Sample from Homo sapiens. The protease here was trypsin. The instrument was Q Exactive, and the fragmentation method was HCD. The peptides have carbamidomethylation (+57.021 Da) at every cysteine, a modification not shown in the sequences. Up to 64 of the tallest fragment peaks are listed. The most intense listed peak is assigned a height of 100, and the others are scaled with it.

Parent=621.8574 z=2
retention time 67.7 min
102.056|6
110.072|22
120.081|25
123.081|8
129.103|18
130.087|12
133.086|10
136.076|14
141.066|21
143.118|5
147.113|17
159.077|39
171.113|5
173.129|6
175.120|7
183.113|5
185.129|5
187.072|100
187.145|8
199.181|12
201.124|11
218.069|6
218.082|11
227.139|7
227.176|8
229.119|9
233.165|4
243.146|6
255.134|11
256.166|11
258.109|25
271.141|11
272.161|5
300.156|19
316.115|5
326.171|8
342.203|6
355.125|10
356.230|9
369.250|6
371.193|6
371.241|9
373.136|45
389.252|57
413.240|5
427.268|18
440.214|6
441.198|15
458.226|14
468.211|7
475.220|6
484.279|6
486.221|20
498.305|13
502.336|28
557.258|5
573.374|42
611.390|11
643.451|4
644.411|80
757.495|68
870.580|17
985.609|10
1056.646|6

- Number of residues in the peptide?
  Peptide length = 11 residues.

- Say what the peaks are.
  y1 +K at 147.113 | y2 +K[GG] at 389.252 | y3 +L at 502.336 | y4 +A at 573.374 | y5 +A at 644.411 | y6 +L at 757.495 | y7 +I at 870.580 | y8 +D at 985.609 | y9 +A at 1056.646 | b2 +GE at 187.072 | b3 +A at 258.109 | b4 +D at 373.136 | b5 +I at 486.221 | y1-H2O at 129.103 | y1-NH3 at 130.087 | y2-H2O at 371.241 | b4-H2O at 355.125 | b5-H2O at 468.211 | a2 at 159.077 | a5 at 458.226 | int(LA) at 185.129 | int(IL-CO) at 199.181 | int(DI-CO) at 201.124 | int(IL) at 227.176 | int(DI) at 229.119 | int(LAA) at 256.166 | int(ADI) at 300.156 | int(EAD) at 316.115 | int(DIL) at 342.203 | int(LK[GG]) at 356.230 | int(ILAA) at 369.250 | int(ADIL) at 413.240 | int(ALK[GG]) at 427.268 | int(AALK[GG]) at 498.305 | imm(E) at 102.056

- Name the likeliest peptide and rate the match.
  GEADILAALK[GG]K [99%]

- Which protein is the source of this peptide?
  Tripartite motif-containing protein 26 (TRIM26, Q12899), residues 170 to 180.

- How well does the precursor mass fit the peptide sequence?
  The computed m/z is 621.8563; the error is therefore +1.8 ppm.

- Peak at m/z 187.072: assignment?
  The peak at m/z 187.072 is b2: the first 2 residues (GE), charge 1+.

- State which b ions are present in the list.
  b2, b3, b4 and b5.